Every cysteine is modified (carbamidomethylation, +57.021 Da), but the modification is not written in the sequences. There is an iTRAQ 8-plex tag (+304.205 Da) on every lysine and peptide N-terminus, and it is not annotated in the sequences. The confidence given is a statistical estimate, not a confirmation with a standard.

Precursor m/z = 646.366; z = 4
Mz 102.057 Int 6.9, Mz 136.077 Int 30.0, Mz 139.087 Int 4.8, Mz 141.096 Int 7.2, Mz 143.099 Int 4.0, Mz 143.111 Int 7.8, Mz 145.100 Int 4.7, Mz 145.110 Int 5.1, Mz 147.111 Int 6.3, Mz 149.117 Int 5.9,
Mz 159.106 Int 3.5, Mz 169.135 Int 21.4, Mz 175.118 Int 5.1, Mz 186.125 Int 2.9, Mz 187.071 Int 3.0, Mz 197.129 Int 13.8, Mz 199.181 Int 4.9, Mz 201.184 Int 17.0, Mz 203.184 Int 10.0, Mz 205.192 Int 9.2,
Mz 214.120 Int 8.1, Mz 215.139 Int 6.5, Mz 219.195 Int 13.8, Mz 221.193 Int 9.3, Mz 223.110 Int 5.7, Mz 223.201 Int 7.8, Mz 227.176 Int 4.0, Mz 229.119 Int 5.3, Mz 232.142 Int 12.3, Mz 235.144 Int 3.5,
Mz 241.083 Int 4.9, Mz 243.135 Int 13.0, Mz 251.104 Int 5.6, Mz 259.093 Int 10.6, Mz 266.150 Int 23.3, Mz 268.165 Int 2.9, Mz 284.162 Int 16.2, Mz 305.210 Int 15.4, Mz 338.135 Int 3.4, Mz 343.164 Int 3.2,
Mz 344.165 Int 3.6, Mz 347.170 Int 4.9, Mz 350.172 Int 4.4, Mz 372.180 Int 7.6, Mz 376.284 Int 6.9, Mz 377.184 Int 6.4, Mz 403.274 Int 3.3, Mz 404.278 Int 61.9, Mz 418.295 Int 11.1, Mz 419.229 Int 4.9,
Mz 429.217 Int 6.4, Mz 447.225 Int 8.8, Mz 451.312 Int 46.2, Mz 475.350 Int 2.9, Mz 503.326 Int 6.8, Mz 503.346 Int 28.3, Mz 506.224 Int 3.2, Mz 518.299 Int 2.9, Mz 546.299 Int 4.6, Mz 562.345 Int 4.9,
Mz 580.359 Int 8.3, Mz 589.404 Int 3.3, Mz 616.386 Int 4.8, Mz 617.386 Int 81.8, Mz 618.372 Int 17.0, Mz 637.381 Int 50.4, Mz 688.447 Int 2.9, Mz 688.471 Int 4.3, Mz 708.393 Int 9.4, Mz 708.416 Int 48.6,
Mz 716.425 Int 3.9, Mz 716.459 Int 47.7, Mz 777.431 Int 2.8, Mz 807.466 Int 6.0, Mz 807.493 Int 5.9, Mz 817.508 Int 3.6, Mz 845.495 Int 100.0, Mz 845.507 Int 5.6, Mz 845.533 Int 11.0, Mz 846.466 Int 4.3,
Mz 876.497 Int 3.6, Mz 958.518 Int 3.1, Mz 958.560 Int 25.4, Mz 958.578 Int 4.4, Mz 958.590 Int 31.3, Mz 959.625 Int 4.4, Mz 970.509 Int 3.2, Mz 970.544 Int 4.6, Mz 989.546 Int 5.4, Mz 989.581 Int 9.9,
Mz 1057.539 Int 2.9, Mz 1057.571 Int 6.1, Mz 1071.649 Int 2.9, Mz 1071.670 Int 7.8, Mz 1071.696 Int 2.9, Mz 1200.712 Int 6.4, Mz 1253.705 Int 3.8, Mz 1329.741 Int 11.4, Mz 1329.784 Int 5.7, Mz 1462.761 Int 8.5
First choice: VVNVEIIEEPVSYVAGEK (very high)
Mods: only the fixed ones
Molecular formula: C103[13C]14H192N26[15N]2O36
Matched intensity: 59%
Bond coverage: 16 of 17
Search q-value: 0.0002
Protein match: IF rod domain-containing protein (SYNM, A0ABI7WH75)
Precursor neutral mass: 2581.435 Da
Peak identities:
451.312  y1
580.359  y2
637.381  y3
708.416  y4
807.493  y5
970.544  y6
1057.571  y7
1253.705  y9
404.278  b1
503.346  b2
617.386  b3
716.459  b4
845.507  b5
958.590  b6
1071.670  b7
1200.712  b8
1329.741  b9
562.345  y2-H2O
376.284  a1
475.350  a2
589.404  a3
817.508  a5
169.135  int(PV-CO)
186.125  int(VN-CO)
187.071  int(GE)
197.129  int(PV)
199.181  int(II-CO)
214.120  int(VN)
215.139  int(EI-CO)
227.176  int(II)
229.119  int(VE)
241.083  int(EE-H2O)
243.135  int(EI)
251.104  int(SY)
259.093  int(EE)
266.150  int(PVS-H2O)
284.162  int(PVS)
350.172  int(VSY)
447.225  int(PVSY)
136.077  immonium Y
305.210  tag ion

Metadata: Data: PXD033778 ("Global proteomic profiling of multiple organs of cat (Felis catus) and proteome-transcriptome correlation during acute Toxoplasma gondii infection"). The biological source of the sample is Felis catus. Experimental condition: time: 7 days post-infection. Proteins were subjected to digestion with trypsin. Measured on TripleTOF 5600.